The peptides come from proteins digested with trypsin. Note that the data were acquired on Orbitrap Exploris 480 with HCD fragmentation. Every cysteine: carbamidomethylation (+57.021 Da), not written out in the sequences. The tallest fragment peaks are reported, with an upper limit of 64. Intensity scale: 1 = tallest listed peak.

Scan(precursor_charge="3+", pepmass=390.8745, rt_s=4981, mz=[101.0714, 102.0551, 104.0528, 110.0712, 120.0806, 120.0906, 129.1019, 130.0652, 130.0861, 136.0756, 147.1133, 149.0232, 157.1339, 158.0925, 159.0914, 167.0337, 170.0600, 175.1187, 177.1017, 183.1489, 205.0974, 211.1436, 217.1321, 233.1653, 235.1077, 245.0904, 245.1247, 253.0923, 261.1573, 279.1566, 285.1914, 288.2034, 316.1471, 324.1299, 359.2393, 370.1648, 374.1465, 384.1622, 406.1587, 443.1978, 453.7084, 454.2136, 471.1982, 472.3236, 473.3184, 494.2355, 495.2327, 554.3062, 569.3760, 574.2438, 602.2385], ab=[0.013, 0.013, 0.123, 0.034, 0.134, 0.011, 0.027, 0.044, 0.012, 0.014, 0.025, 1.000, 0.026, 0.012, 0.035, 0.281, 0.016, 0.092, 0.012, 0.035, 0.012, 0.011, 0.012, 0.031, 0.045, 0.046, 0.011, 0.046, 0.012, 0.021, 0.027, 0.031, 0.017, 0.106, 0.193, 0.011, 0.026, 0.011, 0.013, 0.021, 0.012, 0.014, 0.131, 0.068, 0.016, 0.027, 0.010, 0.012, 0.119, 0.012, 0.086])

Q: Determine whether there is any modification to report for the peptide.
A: Modifications to report: none.

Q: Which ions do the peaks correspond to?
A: [(175.1187, "y1"), (288.2034, "y2"), (359.2393, "y3"), (472.3236, "y4"), (569.3760, "y5"), (285.1914, "y5++"), (253.0923, "b2"), (324.1299, "b3"), (471.1982, "b4"), (602.2385, "b5"), (158.0925, "y1-NH3"), (574.2438, "a5"), (104.0528, "M immonium"), (110.0712, "H immonium"), (120.0806, "F immonium")]

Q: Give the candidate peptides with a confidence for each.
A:
- DHAFMPIAIR	99%

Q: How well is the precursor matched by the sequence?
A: Theory gives m/z 390.8745; the error is then +0.1 ppm.